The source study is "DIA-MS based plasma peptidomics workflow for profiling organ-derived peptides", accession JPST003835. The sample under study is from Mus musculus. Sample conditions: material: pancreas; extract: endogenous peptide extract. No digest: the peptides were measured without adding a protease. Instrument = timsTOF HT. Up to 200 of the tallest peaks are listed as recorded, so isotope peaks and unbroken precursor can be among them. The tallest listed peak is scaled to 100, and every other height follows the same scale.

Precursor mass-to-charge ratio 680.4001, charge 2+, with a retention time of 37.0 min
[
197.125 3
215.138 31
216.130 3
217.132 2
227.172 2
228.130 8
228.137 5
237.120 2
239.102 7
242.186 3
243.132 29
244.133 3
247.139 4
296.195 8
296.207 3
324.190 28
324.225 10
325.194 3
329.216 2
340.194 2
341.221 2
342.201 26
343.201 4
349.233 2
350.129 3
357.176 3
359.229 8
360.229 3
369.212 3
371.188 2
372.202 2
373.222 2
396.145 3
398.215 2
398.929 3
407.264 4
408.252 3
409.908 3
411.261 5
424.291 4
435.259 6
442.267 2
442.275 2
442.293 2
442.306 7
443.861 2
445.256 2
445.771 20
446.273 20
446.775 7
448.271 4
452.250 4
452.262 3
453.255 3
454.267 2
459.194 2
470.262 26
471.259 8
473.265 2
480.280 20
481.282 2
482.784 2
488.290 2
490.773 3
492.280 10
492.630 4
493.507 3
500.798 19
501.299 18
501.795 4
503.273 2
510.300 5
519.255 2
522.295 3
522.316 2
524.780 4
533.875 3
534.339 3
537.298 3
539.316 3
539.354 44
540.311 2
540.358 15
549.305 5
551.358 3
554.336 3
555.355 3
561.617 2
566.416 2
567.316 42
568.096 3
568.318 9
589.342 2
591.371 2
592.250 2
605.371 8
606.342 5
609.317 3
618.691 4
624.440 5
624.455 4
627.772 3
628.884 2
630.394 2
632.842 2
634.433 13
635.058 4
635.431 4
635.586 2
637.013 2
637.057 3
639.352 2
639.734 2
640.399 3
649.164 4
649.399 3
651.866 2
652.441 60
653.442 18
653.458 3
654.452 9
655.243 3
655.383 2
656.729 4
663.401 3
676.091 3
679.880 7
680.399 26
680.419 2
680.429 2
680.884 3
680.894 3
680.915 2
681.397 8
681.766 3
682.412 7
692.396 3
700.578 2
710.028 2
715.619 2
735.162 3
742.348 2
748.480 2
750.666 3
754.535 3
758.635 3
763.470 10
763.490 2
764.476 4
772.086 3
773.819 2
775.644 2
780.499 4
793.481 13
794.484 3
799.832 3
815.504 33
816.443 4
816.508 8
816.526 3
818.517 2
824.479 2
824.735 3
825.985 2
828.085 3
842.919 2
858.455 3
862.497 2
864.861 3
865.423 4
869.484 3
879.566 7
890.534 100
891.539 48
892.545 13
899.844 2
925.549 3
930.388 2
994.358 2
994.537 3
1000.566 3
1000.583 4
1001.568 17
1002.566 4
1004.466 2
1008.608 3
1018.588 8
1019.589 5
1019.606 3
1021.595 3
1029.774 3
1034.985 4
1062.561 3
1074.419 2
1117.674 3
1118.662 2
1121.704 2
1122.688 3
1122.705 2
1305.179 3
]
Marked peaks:
239.102,y2
480.280,y4
890.534,y8
445.771,y8^2+
1018.588,y9
1117.674,y10
243.132,b2
342.201,b3
470.262,b4
567.316,b5
793.481,b7
1008.608,b9
1121.704,b10
1000.583,y9-18
1001.568,y9-17
500.798,y9-18^2+
324.190,b3-18
452.250,b4-18
549.305,b5-18
862.497,b8-18
215.138,a2
442.267,a4
539.316,a5
680.399,prec^2+
242.186,internal KL
329.216,internal ISK
341.221,internal IVQ
411.261,internal PIIS
442.306,internal IISK
492.280,internal SKLY
539.354,internal PIISK
652.441,internal PIISKL
244.133,b2 M+1
325.194,b3-18 M+1
343.201,b3 M+1
446.273,y8^2+ M+1
446.775,y8^2+ M+2
481.282,y4 M+1
501.299,y9-18^2+ M+1
540.358,internal PIISK M+1
568.318,b5 M+1
653.442,internal PIISKL M+1
794.484,b7 M+1
891.539,y8 M+1
892.545,y8 M+2
1002.566,y9-17 M+1
1019.589,y9 M+1
1122.705,b10 M+1
Proposed peptide: EIVQPIISKLYG (secure, 99%)
Modifications: none
Calculated monoisotopic mass: 1358.7810 Da
Error: +3.4 ppm
Explained intensity: 58%
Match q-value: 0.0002
Organism: Mus musculus
Residues the ladder does not order: E1-I2, Y11-G12